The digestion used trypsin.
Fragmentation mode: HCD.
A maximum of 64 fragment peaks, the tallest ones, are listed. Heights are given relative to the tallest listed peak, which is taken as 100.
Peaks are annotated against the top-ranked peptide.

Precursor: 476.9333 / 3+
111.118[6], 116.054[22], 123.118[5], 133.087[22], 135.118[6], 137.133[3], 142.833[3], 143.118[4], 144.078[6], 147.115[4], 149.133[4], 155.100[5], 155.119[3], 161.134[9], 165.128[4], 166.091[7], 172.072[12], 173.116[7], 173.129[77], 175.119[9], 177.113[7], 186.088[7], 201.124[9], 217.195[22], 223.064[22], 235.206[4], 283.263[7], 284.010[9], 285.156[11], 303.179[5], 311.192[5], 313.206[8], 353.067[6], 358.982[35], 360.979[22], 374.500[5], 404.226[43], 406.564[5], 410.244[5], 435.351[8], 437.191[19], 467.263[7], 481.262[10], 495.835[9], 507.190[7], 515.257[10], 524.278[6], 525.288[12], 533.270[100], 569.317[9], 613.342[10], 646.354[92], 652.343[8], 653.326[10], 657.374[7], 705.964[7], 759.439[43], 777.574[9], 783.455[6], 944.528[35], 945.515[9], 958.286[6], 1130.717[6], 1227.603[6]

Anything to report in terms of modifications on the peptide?
No modifications to list.

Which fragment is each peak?
144.078: int. NG-CO
172.072: int. NG
173.129: a2
175.119: y1
186.088: int. GQ
201.124: b2
285.156: int. ING
303.179: y2
404.226: y3
467.263: b5-H2O
515.257: y4-H2O
533.270: y4
646.354: y5
652.343: b7-H2O
653.326: b7-NH3
759.439: y6
944.528: y8

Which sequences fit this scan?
{"SINGLGQILETQR": "confident, 99%"}